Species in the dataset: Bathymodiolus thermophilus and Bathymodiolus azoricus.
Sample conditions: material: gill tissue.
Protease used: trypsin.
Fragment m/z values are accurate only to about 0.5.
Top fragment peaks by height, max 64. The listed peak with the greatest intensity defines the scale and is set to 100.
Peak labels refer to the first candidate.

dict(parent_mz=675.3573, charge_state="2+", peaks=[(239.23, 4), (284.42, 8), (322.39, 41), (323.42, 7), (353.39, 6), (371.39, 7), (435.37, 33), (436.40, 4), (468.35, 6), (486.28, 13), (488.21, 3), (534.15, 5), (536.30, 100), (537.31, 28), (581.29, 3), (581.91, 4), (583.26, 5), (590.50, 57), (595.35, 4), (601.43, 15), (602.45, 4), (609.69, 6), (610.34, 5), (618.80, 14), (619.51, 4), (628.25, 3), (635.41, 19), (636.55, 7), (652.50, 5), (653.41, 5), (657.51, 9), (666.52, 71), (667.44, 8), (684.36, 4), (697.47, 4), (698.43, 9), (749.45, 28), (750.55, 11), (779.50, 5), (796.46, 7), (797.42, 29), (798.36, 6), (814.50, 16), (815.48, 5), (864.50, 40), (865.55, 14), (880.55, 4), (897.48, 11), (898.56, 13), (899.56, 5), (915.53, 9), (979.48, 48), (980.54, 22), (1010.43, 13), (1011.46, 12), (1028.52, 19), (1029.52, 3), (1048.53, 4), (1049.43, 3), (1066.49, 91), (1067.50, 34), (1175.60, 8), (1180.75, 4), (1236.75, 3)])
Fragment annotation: 322.39 = y(2) +FR | 435.37 = y(3) +I | 536.30 = y(4) +T | 635.41 = y(5) +V | 749.45 = y(6) +N | 864.50 = y(7) +D | 979.48 = y(8) +D | 1066.49 = y(9) +S | 590.50 = y(10)(2+) +L | 1236.75 = y(11) +G | 618.80 = y(11)(2+) | 371.39 = b(4) | 486.28 = b(5) +D | 601.43 = b(6) +D | 814.50 = b(8) +NV | 915.53 = b(9) +T | 1028.52 = b(10) +I | 1175.60 = b(11) +F | 1048.53 = y(9)-H2O | 468.35 = b(5)-H2O | 583.26 = b(6)-H2O | 697.47 = b(7)-H2O | 796.46 = b(8)-H2O | 797.42 = b(8)-NH3 | 897.48 = b(9)-H2O | 666.52 = p-H2O(2+) | 436.40 = y(3) iso1 | 537.31 = y(4) iso1 | 602.45 = b(6) iso1 | 636.55 = y(5) iso1 | 750.55 = y(6) iso1 | 798.36 = b(8)-NH3 iso1 | 815.48 = b(8) iso1 | 865.55 = y(7) iso1 | 980.54 = y(8) iso1 | 1029.52 = b(10) iso1 | 1067.50 = y(9) iso1
Suggested sequence: LGLSDDNVTIFR (firm, 99%)
Modifications: none
Elemental formula: C59H96N16O20
Error: +1.0 ppm
Backbone bonds with an ion: 11 of 11
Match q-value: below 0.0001
Measured neutral mass: 1348.700 Da
Stretches of unproven order: none